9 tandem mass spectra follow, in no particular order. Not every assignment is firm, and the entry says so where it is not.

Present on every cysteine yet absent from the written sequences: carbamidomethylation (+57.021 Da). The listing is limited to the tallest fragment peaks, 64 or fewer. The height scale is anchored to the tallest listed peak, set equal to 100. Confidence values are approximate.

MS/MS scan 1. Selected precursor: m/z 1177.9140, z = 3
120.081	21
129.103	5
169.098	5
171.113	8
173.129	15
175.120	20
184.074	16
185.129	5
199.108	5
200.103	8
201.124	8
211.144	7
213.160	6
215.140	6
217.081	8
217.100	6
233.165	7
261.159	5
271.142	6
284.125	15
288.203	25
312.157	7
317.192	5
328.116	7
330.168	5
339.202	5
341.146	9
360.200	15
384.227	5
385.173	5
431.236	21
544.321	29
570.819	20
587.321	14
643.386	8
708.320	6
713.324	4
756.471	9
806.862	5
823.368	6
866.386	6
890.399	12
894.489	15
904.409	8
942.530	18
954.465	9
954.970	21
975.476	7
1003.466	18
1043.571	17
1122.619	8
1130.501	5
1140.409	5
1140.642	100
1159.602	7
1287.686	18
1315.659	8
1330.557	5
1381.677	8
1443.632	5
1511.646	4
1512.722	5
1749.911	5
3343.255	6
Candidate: VTSEDDSRLPDDLADTLVDADFPTGELVINAAR picked at isotope +1
Confidence in the match: 90%
Competing matches: nothing close
Matched intensity: 59%; Stretches of unproven order: V1-T2, S3-R8, P10-D12, A14-D21, G25-E26
Labelled peaks: 1140.642 = y_11 | 544.321 = y_5 | 120.081 = F immonium | 431.236 = y_4 | 175.120 = y_1 | 570.819 = y_11^2 | 1287.686 = y_12 | 942.530 = y_9 | 1003.466 = b_9 | 1043.571 = y_10 | 173.129 = a_2 | 890.399 = b_8 | 756.471 = y_7 | 643.386 = y_6 | 201.124 = b_2 | 1122.619 = y_11-18 | 217.081 = int. SE | 171.113 = int. PT-28 | 211.144 = int. LP | 975.476 = a_9 | 215.140 = int. TL | 213.160 = int. LV | 199.108 = int. PT | 1330.557 = b_12 | 385.173 = int. PTGE | 317.192 = y_3 | 185.129 = int. LA | 1443.632 = b_13 | 806.862 = b_15-17^2 | 713.324 = b_13-18^2

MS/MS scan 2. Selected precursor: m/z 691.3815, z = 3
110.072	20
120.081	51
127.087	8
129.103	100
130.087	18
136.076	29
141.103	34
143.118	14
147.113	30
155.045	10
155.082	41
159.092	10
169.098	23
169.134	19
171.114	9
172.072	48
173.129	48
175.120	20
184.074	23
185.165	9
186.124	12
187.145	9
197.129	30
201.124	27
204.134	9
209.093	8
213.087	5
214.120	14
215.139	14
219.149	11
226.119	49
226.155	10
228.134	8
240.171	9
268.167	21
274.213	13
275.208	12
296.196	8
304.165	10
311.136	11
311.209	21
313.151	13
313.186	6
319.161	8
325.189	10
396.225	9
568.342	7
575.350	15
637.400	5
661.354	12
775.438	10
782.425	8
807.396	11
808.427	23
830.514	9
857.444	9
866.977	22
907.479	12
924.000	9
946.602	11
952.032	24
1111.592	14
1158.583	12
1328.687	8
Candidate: APGLGLMLERPVFDVSNKK picked at isotope +1
Confidence in the match: 90%
Competing matches: nothing close
Matched intensity: 37%; Stretches of unproven order: A1-P2, L6-D14, V15-N17
Labelled peaks: 129.103 = y_1-18 | 120.081 = F immonium | 226.119 = b_3 | 141.103 = a_2 | 147.113 = y_1 | 952.032 = y_17^2 | 169.098 = b_2 | 866.977 = y_15^2 | 268.167 = int. PGL | 130.087 = y_1-17 | 575.350 = y_5 | 275.208 = y_2 | 325.189 = int. PGLG | 396.225 = b_5 | 228.134 = int. GLG

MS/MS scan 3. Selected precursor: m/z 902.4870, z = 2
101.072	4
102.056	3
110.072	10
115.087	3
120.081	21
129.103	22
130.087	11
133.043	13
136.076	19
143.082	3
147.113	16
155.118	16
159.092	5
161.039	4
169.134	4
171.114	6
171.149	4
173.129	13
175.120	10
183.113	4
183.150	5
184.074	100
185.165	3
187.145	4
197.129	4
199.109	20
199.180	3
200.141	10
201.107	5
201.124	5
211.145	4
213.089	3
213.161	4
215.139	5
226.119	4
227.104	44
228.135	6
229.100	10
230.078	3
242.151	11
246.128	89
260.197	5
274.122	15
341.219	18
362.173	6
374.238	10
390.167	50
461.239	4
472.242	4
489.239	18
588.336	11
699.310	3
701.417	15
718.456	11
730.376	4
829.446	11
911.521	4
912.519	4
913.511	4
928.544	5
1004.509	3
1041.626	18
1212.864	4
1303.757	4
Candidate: CLPEYVLQVIVDNLK picked at isotope +1
Confidence in the match: 99%
Competing matches: nothing close
Matched intensity: 45%; Stretches of unproven order: C1-L2, P3-E4, Y5-V6, Q8-V9, V11-D12
Labelled peaks: 246.128 = a_2 | 390.167 = int. PEY | 129.103 = y_1-18 | 136.076 = Y immonium | 341.219 = int. VLQ | 1041.626 = y_9 | 147.113 = y_1 | 701.417 = y_6 | 274.122 = b_2 | 133.043 = a_1 | 130.087 = y_1-17 | 588.336 = y_5 | 374.238 = y_3 | 260.197 = y_2 | 928.544 = y_8 | 101.072 = Q immonium | 1303.757 = y_11 | 730.376 = int. PEYVLQ | 912.519 = y_8-17+i | 911.521 = y_8-17 | 472.242 = y_4-17 | 102.056 = E immonium

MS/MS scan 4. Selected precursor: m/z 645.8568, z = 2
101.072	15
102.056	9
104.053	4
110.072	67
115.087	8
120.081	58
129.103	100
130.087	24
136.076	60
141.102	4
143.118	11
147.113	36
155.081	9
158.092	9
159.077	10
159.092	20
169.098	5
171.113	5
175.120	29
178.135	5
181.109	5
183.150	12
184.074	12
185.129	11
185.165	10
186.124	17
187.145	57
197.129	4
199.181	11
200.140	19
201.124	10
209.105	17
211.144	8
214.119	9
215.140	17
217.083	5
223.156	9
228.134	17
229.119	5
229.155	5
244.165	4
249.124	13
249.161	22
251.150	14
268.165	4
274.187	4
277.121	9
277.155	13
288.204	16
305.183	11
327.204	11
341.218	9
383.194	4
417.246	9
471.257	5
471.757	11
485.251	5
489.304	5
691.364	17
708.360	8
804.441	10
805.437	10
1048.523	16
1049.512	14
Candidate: LKGPWEQYIR picked at isotope +1
Confidence in the match: 60%
Competing matches: ASIRTAM[+15.9949]NRVR (confidence 10%); another sequence or form (confidence 30%)
More than one sequence is compatible with the scan.
Labelled peaks (best match): 136.076 = Y immonium | 175.120 = y_1 | 159.092 = W immonium | 1048.523 = y_8 | 288.204 = y_2 | 101.072 = Q immonium | 102.056 = E immonium | 158.092 = y_1-17 | 708.360 = y_5

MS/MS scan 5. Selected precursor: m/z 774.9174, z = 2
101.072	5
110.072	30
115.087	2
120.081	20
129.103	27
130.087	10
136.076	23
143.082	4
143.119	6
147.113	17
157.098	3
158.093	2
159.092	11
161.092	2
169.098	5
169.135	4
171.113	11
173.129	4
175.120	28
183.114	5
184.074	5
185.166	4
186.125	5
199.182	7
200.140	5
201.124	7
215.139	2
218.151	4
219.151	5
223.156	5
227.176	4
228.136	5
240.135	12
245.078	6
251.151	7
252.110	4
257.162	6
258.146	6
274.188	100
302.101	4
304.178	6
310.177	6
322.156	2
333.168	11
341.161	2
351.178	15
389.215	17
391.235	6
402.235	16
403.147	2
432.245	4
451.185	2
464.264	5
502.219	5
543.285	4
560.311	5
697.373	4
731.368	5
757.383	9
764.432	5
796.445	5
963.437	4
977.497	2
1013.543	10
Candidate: NVHLAPGWLQGVEK picked at isotope +1
Confidence in the match: 85%
Competing matches: another sequence or form (confidence 15%)
Matched intensity: 28%; Stretches of unproven order: N1-H3, P6-Q10, G11-E13
Labelled peaks: 110.072 = H immonium | 129.103 = y_1-18 | 147.113 = y_1 | 351.178 = b_3 | 333.168 = b_3-18 | 159.092 = W immonium | 1013.543 = y_9 | 130.087 = y_1-17 | 258.146 = y_2-18 | 464.264 = b_4 | 186.125 = a_2 | 101.072 = Q immonium | 432.245 = y_4 | 341.161 = int. PGW

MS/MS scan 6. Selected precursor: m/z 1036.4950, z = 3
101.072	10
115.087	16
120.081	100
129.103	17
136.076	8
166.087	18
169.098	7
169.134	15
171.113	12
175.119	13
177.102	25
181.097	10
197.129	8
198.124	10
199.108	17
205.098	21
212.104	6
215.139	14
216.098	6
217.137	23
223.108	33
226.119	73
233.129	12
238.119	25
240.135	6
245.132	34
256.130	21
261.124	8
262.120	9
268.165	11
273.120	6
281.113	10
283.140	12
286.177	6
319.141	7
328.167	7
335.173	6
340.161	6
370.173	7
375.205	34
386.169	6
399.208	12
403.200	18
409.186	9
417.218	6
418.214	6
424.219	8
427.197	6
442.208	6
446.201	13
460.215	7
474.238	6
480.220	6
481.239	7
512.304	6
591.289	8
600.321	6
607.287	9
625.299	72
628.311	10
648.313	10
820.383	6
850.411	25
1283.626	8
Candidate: AQAQEVHVHRSPDRHVGDGNIY[+79.9663]DATPR picked at isotope +2
Confidence in the match: 20%
Competing matches: AQAQEVHVHRS[+79.9663]PDRHVGDGNIYDATPR picked at isotope +2 (confidence 10%); AQAQEVHVHRSPDRHVGDGNIYDAT[+79.9663]PR picked at isotope +2 (confidence 10%); another sequence or form (confidence 60%)
These differ only in where the modification sits.
Labelled peaks (best match): 175.119 = y_1 | 101.072 = Q immonium | 136.076 = Y immonium

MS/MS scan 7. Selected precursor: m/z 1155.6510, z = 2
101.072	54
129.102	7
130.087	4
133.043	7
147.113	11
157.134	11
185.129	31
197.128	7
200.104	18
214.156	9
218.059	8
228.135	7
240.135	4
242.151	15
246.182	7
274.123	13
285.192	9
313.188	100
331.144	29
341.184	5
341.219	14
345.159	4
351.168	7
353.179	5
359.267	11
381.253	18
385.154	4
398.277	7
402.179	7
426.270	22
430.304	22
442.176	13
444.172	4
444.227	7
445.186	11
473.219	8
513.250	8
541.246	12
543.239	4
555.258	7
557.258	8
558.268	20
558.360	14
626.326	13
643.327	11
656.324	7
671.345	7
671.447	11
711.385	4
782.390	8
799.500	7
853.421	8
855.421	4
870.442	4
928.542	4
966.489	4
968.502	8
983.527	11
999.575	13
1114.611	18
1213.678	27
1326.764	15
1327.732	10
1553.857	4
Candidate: LAQICGLNLIVDAEQLQALVK picked at isotope +1
Confidence in the match: 99%
Competing matches: nothing close
Matched intensity: 75%; Stretches of unproven order: L1-A2, C5-G6, L7-N8
Labelled peaks: 313.188 = b_3 | 101.072 = Q immonium | 185.129 = b_2 | 331.144 = int. ICG | 1213.678 = y_11 | 430.304 = y_4 | 426.270 = b_4 | 1114.611 = y_10 | 200.104 = int. AQ | 1326.764 = y_12 | 242.151 = int. QI | 558.360 = y_5 | 341.219 = int. LNL | 999.575 = y_9 | 274.123 = int. IC | 643.327 = b_6 | 445.186 = int. CGLN | 157.134 = a_2 | 983.527 = b_9 | 359.267 = y_3 | 671.447 = y_6 | 147.113 = y_1 | 214.156 = int. QI-28 | 285.192 = a_3 | 218.059 = int. CG | 853.421 = b_8-17 | 473.219 = int. AQIC | 799.500 = y_7 | 444.227 = int. ICGL | 402.179 = int. QIC | 246.182 = y_2 | 398.277 = a_4 | 133.043 = C(cam) immonium | 129.102 = y_1-18 | 228.135 = int. LN | 130.087 = y_1-17 | 444.172 = int. DAEQ | 870.442 = b_8 | 928.542 = y_8

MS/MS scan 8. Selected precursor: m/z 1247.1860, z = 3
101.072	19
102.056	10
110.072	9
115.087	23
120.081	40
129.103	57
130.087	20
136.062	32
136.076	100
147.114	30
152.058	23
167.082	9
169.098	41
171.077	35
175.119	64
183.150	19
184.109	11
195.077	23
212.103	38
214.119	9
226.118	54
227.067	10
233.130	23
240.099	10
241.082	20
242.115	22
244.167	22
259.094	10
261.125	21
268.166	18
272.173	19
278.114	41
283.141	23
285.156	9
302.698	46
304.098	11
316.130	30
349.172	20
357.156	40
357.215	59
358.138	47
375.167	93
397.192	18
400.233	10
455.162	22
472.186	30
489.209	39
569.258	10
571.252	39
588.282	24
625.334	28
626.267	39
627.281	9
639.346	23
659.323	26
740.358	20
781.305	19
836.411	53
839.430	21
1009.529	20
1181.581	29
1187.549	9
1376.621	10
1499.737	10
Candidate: NPYNVAMS[+79.9663]EYGGGYNYASRPGSTT[+79.9663]GFPLGGYSDK picked at isotope +2
Confidence in the match: 5%
Competing matches: NPYNVAMSEYGGGYNYASRPGS[+79.9663]TT[+79.9663]GFPLGGYSDK picked at isotope +2 (confidence 5%); NPYNVAMS[+79.9663]EYGGGYNYASRPGS[+79.9663]TTGFPLGGYSDK picked at isotope +2 (confidence 5%); NPYNVAMSEYGGGYNYAS[+79.9663]RPGSTT[+79.9663]GFPLGGYSDK picked at isotope +2 (confidence 5%); another sequence or form (confidence 80%)
These differ only in where the modification sits.
Labelled peaks (best match): 136.076 = Y immonium | 375.167 = b_3 | 129.103 = y_1-18 | 836.411 = y_8 | 358.138 = b_3-17 | 278.114 = int. YN | 357.156 = b_3-18 | 120.081 = F immonium | 571.252 = b_5-17 | 626.267 = y_6 | 489.209 = b_4 | 212.103 = b_2 | 147.114 = y_1 | 472.186 = b_4-17 | 659.323 = b_6 | 588.282 = b_5 | 195.077 = b_2-17 | 233.130 = int. PY-28 | 242.115 = int. PGS | 261.125 = int. PY | 349.172 = y_3 | 130.087 = y_1-17 | 268.166 = int. PLG | 184.109 = a_2 | 102.056 = E immonium | 569.258 = y_5 | 285.156 = int. NVA | 214.119 = int. NV

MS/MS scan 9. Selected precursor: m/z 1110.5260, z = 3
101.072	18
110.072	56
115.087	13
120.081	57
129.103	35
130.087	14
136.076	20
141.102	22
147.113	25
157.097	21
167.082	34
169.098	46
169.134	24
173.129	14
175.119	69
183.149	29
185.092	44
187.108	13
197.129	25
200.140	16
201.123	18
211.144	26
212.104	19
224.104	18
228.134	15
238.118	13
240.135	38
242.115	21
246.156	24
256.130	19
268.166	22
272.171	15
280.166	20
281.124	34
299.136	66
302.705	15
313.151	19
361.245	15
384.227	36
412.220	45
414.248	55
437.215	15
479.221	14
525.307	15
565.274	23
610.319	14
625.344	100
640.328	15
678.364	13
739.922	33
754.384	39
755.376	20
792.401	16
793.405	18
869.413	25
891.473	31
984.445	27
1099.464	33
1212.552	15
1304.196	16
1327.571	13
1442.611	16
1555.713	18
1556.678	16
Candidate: ATSAPLS[+79.9663]PSATALLPSNILDDLDDDEPNPAAR picked at isotope +2
Confidence in the match: 60%
Competing matches: ATS[+79.9663]APLSPSATALLPSNILDDLDDDEPNPAAR picked at isotope +2 (confidence 10%); ATSAPLSPS[+79.9663]ATALLPSNILDDLDDDEPNPAAR picked at isotope +2 (confidence 5%); another sequence or form (confidence 25%)
These differ only in where the modification sits.
Labelled peaks (best match): 625.344 = y_6 | 175.119 = y_1 | 299.136 = int. PSN | 414.248 = y_4 | 412.220 = int. LPSN | 754.384 = y_7 | 240.135 = int. PAA | 281.124 = int. PSN-18 | 1099.464 = y_10 | 984.445 = y_9 | 869.413 = y_8 | 246.156 = y_2 | 242.115 = b_3-18 | 313.151 = b_4-18 | 256.130 = y_5-17^2 | 1555.713 = y_14 | 1442.611 = y_13 | 640.328 = int. PSNILD | 1212.552 = y_11 | 525.307 = int. PSNIL | 610.319 = b_7-98 | 1327.571 = y_12

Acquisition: The analysed material came from Neurospora crassa. For digestion, trypsin was used. Acquisition instrument: Q Exactive.